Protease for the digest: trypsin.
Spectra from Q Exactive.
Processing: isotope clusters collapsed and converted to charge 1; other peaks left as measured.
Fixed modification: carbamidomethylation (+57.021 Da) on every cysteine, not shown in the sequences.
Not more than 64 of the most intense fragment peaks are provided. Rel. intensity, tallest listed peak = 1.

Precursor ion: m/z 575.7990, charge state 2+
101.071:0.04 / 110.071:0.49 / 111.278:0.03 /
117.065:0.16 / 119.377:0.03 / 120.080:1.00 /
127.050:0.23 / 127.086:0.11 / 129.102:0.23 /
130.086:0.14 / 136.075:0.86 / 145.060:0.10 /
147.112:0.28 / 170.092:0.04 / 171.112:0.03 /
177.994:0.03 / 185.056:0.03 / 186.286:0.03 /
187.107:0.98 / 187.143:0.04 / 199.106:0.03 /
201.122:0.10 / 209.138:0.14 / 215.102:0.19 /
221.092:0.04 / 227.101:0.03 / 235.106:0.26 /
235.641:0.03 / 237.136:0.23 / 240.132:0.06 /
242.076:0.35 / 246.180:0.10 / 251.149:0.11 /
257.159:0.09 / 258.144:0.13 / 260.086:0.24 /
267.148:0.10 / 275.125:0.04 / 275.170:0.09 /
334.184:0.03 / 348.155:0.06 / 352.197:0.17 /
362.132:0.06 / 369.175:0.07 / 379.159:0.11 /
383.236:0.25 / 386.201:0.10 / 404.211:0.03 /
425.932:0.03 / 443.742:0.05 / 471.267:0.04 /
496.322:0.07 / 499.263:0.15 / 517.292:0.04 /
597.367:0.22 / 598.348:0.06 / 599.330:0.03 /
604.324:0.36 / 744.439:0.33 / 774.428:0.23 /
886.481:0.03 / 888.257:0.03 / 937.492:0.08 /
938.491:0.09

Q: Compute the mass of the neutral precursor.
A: Computed: 1149.583 Da. Method: (m/z − 1.00728) × 2.

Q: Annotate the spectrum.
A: 147.112 = y1, 246.180 = y2, 383.236 = y3, 496.322 = y4, 597.367 = y5, 744.439 = y6, 145.060 = b2, 260.086 = b3, 129.102 = y1-H2O, 130.086 = y1-NH3, 127.050 = b2-H2O, 242.076 = b3-H2O, 117.065 = a2, 334.184 = TLH-H2O internal, 352.197 = TLH internal, 499.263 = FTLH internal, 110.071 = H immonium, 120.080 = F immonium

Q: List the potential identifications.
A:
#1 GSDFFTLHVK (prob. 99%)

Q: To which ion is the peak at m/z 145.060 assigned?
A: m/z 145.060 is due to b2, that is, the first 2 residues (GS), charge 1+.

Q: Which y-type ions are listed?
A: y1, y2, y3, y4, y5 and y6.

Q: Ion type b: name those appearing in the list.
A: b2 and b3.